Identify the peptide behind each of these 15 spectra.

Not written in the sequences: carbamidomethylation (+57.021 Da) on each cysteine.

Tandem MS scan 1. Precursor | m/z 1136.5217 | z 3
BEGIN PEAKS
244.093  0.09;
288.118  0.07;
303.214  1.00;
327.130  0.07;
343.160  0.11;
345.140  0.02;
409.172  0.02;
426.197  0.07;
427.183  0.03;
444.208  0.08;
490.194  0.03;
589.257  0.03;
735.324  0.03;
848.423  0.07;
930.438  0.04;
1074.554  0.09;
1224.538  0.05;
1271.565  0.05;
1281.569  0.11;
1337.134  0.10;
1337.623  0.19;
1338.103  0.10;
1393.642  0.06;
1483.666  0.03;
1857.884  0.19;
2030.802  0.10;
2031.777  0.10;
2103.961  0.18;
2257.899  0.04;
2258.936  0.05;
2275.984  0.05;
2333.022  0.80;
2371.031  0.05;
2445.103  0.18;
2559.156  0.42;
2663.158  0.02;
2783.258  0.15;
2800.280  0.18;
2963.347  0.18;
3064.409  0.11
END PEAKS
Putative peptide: VNETYQLNIGGDMDFYNMLDEERLEDKR
Confidence: 90%
Close rivals: none close
Formula: C145H223N39O52S2
Monoisotopic mass: 3406.5446 Da
Labelled peaks:
303.214  y2 +KR
1074.554  y8
1857.884  y14
2103.961  y16 +MD
2275.984  y18 +GD
2333.022  y19 +G
1337.134  y22^2 +LNI
343.160  b3 +VNE
444.208  b4 +T
735.324  b6 +YQ
848.423  b7 +L
2258.936  y18-NH3
1271.565  y21-H2O^2
2783.258  y23-H2O
426.197  b4-H2O
427.183  b4-NH3
589.257  b5-H2O
244.093  internal NE
327.130  internal NET-H2O
345.140  internal NET

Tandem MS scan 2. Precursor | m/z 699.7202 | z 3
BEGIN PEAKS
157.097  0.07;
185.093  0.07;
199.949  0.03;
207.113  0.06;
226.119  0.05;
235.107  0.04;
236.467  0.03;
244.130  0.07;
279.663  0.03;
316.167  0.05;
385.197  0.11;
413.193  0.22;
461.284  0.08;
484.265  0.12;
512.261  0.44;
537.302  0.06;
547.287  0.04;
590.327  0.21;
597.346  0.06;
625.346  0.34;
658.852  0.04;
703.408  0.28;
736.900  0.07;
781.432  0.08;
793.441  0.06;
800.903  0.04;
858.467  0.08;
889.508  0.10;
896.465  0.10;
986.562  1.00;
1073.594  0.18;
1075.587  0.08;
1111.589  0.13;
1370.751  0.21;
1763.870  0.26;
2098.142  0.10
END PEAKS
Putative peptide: FGAHVIGVDKSPSVLESARK
Confidence: 99%
Close rivals: none close
Formula: C93H153N27O28
Monoisotopic mass: 2096.1378 Da
Labelled peaks:
461.284  y4
590.327  y5 +E
703.408  y6 +L
889.508  y8 +SV
986.562  y9 +P
1073.594  y10 +S
537.302  y10^2
736.900  y14^2
793.441  y15^2 +I
413.193  b4
512.261  b5 +V
625.346  b6 +I
781.432  b8 +GV
896.465  b9 +D
1111.589  b11 +KS
547.287  b11-H2O^2
385.197  a4
484.265  a5
597.346  a6
157.097  internal GV
185.093  internal SP
244.130  internal DK

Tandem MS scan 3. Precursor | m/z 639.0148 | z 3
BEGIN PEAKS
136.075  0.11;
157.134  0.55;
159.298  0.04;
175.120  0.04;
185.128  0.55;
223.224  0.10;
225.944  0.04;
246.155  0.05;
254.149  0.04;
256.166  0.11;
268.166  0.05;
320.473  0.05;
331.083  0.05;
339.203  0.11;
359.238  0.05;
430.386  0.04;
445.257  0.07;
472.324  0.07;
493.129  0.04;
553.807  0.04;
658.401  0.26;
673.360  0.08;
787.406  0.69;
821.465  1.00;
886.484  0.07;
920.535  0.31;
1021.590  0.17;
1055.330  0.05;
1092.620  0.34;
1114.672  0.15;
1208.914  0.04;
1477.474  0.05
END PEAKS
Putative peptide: LDKALVEM(ox)IVNDLAAQR
Confidence: 90%
Close rivals: none close
Formula: C82H143N23O27S
Monoisotopic mass: 1914.0244 Da
Labelled peaks:
175.120  y1 +R
445.257  y4 +AAQ
673.360  y6 +DL
787.406  y7 +N
886.484  y8 +V
339.203  b3-H2O

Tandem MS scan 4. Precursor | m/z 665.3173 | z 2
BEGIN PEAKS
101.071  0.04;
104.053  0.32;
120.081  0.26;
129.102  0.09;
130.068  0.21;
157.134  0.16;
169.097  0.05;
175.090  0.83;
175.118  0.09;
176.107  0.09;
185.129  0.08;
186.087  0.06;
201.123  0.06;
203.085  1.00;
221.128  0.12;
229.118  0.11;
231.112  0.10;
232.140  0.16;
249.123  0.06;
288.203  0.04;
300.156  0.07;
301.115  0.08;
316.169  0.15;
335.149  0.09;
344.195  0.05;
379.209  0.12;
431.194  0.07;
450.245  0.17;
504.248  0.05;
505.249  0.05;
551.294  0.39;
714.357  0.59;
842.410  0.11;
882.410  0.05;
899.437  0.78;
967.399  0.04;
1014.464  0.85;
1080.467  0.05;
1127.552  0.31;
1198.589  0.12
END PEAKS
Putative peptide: MALDGQYTAFGR
Confidence: 99%
Close rivals: none close
Formula: C58H88N16O18S
Monoisotopic mass: 1328.6183 Da
Labelled peaks:
175.118  y1 +R
232.140  y2 +G
379.209  y3 +F
450.245  y4 +A
551.294  y5 +T
714.357  y6 +Y
842.410  y7 +Q
899.437  y8 +G
1014.464  y9 +D
1127.552  y10 +L
1198.589  y11 +A
203.085  b2 +MA
316.169  b3 +L
431.194  b4 +D
882.410  y8-NH3
175.090  a2
157.134  internal AL-CO
185.129  internal AL
186.087  internal GQ
201.123  internal LD-CO
229.118  internal LD
300.156  internal ALD
301.115  internal DGQ
101.071  imm. Q
104.053  imm. M
120.081  imm. F

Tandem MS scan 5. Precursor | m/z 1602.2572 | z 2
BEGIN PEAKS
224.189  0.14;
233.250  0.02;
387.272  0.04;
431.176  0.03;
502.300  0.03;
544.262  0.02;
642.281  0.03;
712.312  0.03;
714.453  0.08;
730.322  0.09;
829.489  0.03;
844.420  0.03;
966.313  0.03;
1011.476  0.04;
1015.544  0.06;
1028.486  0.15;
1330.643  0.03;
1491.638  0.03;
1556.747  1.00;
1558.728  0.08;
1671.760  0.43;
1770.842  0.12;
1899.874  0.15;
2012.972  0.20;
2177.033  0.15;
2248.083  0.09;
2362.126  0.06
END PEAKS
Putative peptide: TEEALDALNAYLEVDPEAEDADDVLDVIR
Confidence: 99%
Close rivals: none close
Formula: C137H215N33O55
Monoisotopic mass: 3202.5041 Da
Labelled peaks:
387.272  y3 +VIR
502.300  y4 +D
714.453  y6 +VL
829.489  y7 +D
1015.544  y9 +AD
1330.643  y12 +AED
1556.747  y14 +PE
1671.760  y15 +D
1770.842  y16 +V
1899.874  y17 +E
2012.972  y18 +L
431.176  b4
544.262  b5 +L
730.322  b7 +DA
1028.486  b10 +LNA
712.312  b7-H2O
1011.476  b10-NH3

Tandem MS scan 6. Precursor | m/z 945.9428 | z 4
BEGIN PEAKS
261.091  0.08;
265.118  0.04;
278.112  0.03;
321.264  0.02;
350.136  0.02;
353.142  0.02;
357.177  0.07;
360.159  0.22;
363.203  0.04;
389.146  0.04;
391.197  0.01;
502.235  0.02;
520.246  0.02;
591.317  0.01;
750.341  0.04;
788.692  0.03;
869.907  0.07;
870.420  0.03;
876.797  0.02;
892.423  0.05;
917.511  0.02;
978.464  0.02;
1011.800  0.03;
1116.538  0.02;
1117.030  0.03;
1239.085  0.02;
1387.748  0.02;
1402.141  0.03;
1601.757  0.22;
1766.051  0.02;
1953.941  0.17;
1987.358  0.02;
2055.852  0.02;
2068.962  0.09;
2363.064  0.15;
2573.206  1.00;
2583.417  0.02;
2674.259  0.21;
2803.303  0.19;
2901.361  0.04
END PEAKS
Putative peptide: VMEYGGIEVETPIMYDSKHPSMESYFNRFPAR
Confidence: 90%
Close rivals: none close
Formula: C169H250N42O51S3
Monoisotopic mass: 3779.7422 Da
Labelled peaks:
502.235  y12^3
1601.757  y13 +P
869.907  y14^2 +H
1953.941  y16 +SK
2068.962  y17 +D
2363.064  y19 +MY
2573.206  y21 +PI
2674.259  y22 +T
2803.303  y23 +E
1402.141  y23^2
360.159  b3 +VME
750.341  b7
978.464  b9 +EV
788.692  b21^3
261.091  internal ME
278.112  internal YGG
350.136  internal EYG
357.177  internal GGIE
391.197  internal YGGI

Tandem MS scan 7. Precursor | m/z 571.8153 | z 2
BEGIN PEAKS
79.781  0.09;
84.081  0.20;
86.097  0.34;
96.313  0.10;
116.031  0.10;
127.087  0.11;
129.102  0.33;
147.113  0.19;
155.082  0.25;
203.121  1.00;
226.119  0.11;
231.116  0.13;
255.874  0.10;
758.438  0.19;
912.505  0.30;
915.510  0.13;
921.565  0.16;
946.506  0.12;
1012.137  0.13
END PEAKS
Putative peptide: MVGPAVEQIAK
Confidence: 90%
Close rivals: none close
Formula: C50H87N13O15S
Monoisotopic mass: 1141.6165 Da
Labelled peaks:
147.113  y1 +K
758.438  y7
912.505  y9 +GP
231.116  b2 +MV
129.102  y1-H2O
203.121  a2
127.087  internal GP-CO
155.082  internal GP
226.119  internal GPA
84.081  imm. K-NH3
86.097  imm. L/I

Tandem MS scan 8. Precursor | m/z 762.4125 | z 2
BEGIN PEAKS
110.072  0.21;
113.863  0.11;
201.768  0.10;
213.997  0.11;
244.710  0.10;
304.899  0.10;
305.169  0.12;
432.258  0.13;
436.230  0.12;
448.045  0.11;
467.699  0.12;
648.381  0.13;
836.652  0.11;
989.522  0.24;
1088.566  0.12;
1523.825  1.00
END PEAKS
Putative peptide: AGGIHVLTIDDREK
Confidence: 90%
Close rivals: none close
Formula: C65H110N20O22
Monoisotopic mass: 1522.8104 Da
Labelled peaks:
432.258  y3 +REK
989.522  y8
436.230  b5
648.381  b7 +VL
1523.825  prec
110.072  imm. H

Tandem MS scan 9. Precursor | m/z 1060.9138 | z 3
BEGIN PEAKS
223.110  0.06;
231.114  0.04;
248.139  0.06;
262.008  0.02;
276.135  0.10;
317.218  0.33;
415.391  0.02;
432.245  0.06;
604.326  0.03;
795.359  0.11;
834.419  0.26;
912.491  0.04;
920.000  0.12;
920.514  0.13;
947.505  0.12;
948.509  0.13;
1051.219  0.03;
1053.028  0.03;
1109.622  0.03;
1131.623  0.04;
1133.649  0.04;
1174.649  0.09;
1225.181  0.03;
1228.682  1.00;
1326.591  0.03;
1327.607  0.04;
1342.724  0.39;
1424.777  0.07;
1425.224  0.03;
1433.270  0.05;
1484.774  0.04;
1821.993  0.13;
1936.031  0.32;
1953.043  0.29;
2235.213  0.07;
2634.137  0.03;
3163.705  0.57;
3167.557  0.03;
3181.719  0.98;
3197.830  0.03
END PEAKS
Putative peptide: QFSSEKPRPLIAELGGKNPAIITETADLGK
Confidence: 90%
Close rivals: none close
Formula: C141H234N38O45
Monoisotopic mass: 3179.7190 Da
Labelled peaks:
317.218  y3 +LGK
432.245  y4 +D
604.326  y6 +TA
834.419  y8 +TE
947.505  y9 +I
1131.623  y11 +AI
1228.682  y12 +P
1342.724  y13 +N
276.135  b2 +QF
920.000  b17^2
1953.043  b18 +N
1821.993  b17-NH3
1936.031  b18-NH3
248.139  a2
948.509  y9 isotope

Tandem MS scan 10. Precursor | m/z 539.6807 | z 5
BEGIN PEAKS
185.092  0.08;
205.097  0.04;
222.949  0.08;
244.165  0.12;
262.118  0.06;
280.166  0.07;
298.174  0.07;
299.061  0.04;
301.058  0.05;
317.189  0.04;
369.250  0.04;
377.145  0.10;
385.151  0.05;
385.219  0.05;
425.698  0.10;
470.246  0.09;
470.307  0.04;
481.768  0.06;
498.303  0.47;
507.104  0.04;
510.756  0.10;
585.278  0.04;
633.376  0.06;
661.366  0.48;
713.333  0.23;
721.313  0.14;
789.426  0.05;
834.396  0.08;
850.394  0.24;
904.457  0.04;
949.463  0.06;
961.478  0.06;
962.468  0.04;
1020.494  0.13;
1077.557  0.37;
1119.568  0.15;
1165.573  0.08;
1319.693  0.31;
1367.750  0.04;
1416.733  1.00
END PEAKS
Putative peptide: VRELYQDGFGIPSLVAVHQDHTGR
Confidence: 99%
Close rivals: none close
Formula: C119H184N36O36
Monoisotopic mass: 2693.3674 Da
Labelled peaks:
470.246  y4
585.278  y5 +D
713.333  y6 +Q
850.394  y7 +H
425.698  y7^2
949.463  y8 +V
1020.494  y9 +A
510.756  y9^2
1119.568  y10 +V
1319.693  y12 +SL
1416.733  y13 +P
385.219  b3 +VRE
498.303  b4 +L
661.366  b5 +Y
789.426  b6 +Q
904.457  b7 +D
961.478  b8 +G
1165.573  b10 +FG
470.307  a4
633.376  a5
185.092  internal PS
205.097  internal GF
262.118  internal GFG
280.166  internal IPS-H2O
298.174  internal IPS
377.145  internal DGFG

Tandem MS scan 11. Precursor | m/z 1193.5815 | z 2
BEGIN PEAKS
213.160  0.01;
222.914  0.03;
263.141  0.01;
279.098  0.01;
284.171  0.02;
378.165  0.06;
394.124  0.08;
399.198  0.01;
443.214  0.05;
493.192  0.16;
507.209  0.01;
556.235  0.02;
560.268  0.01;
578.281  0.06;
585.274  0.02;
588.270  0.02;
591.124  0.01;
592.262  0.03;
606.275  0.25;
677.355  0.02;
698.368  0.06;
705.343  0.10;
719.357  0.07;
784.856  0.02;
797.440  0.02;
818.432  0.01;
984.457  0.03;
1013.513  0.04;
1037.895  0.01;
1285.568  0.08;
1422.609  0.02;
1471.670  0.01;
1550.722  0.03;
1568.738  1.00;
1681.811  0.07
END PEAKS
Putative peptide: LVDDYVIPGQGTDSEVLWDHK
Confidence: 99%
Close rivals: none close
Formula: C107H160N26O36
Monoisotopic mass: 2385.1489 Da
Labelled peaks:
284.171  y2 +HK
399.198  y3 +D
585.274  y4 +W
698.368  y5 +L
797.440  y6 +V
1013.513  y8 +SE
1471.670  y13
1568.738  y14 +P
784.856  y14^2
1681.811  y15 +I
213.160  b2 +LV
443.214  b4 +DD
606.275  b5 +Y
705.343  b6 +V
818.432  b7 +I
1550.722  y14-H2O
588.270  b5-H2O
578.281  a5
263.141  internal YV
279.098  internal DY
378.165  internal DYV
394.124  internal DDY
493.192  internal VDDY
556.235  internal PGQGTD

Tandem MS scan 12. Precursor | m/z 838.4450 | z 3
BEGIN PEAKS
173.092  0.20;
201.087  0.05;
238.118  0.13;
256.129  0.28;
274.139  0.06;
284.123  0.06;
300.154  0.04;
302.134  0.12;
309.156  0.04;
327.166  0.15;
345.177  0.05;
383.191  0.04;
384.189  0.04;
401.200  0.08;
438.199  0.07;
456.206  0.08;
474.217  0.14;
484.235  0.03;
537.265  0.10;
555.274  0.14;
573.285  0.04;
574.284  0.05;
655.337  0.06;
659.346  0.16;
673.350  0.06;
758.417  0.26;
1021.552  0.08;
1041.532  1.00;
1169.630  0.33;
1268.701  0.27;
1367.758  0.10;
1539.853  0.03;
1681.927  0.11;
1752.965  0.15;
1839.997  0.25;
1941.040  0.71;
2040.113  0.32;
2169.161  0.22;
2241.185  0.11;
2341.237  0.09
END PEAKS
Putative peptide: ATTAEVTSAAATAVVKPADVPASQTR
Confidence: 99%
Close rivals: none close
Formula: C106H181N31O39
Monoisotopic mass: 2512.3133 Da
Labelled peaks:
659.346  y6
758.417  y7 +V
1041.532  y10 +PAD
1169.630  y11 +K
1268.701  y12 +V
1367.758  y13 +V
1539.853  y15 +TA
1681.927  y17 +AA
1752.965  y18 +A
1839.997  y19 +S
1941.040  y20 +T
2040.113  y21 +V
2169.161  y22 +E
2341.237  y24 +TA
173.092  b2 +AT
274.139  b3 +T
345.177  b4 +A
474.217  b5 +E
573.285  b6 +V
256.129  b3-H2O
327.166  b4-H2O
456.206  b5-H2O
555.274  b6-H2O
201.087  internal AE
284.123  internal PAD
300.154  internal AEV
302.134  internal TAE
383.191  internal PADV
384.189  internal PASQ
401.200  internal TAEV

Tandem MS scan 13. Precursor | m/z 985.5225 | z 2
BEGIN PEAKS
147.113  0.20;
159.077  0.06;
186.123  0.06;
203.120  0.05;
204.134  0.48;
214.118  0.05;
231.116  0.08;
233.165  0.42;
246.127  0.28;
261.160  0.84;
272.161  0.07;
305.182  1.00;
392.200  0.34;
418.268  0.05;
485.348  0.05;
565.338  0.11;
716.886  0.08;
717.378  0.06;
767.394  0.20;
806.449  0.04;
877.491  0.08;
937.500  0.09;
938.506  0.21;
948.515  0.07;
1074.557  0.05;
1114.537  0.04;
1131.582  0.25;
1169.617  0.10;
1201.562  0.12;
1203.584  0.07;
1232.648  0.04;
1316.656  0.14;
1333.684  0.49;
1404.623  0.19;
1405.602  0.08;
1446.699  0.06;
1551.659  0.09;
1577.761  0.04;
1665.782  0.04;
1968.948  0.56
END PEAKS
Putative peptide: TGLVHNLAAAGSSATVMVLGT
Confidence: 90%
Close rivals: none close
Formula: C84H144N24O28S
Monoisotopic mass: 1969.0303 Da
Labelled peaks:
159.077  b2 +TG
272.161  b3 +L
806.449  b8
877.491  b9 +A
1232.648  b14-H2O
1333.684  b15-H2O
716.886  b16-H2O^2
717.378  b16-NH3^2

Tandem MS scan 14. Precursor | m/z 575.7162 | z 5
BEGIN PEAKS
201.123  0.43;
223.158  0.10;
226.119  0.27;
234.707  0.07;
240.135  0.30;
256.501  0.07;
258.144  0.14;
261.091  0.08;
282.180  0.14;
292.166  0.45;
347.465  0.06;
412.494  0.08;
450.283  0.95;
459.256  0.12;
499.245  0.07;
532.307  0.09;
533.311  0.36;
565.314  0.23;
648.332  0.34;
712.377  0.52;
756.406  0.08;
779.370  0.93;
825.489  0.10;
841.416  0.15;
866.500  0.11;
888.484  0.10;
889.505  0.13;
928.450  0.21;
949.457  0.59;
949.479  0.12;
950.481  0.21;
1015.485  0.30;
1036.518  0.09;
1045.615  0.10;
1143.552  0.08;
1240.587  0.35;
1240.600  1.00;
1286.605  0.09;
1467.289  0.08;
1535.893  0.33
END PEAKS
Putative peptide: VSLYKPELLKVHNIPQSSEFDFRK
Confidence: 90%
Close rivals: none close
Formula: C133H208N34O37
Monoisotopic mass: 2873.5440 Da
Labelled peaks:
450.283  y3 +FRK
565.314  y4 +D
712.377  y5 +F
841.416  y6 +E
928.450  y7 +S
1015.485  y8 +S
1143.552  y9 +Q
1240.600  y10 +P
866.500  b15^2
499.245  y8-H2O^2
282.180  b3-H2O

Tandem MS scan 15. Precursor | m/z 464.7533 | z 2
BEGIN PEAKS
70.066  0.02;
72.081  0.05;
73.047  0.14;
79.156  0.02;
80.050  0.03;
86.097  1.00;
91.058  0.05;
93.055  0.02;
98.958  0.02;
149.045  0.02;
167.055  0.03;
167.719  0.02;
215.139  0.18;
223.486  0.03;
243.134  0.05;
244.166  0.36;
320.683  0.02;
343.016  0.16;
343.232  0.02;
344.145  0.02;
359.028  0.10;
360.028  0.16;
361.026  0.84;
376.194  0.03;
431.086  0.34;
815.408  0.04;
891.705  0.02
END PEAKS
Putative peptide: IEDIDVPK
Confidence: 99%
Close rivals: none close
Formula: C41H69N9O15
Monoisotopic mass: 927.4913 Da
Labelled peaks:
244.166  y2 +PK
343.232  y3 +V
815.408  y7
243.134  b2 +IE
215.139  a2
344.145  internal DID
70.066  imm. P
72.081  imm. V
86.097  imm. L/I

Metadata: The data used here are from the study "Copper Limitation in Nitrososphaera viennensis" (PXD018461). Taxonomy: Nitrososphaera viennensis EN76. Digestion: trypsin. Instrument | Q Exactive Plus. Multiply charged fragments may be listed at their singly charged m/z, since the data were charge-deconvoluted.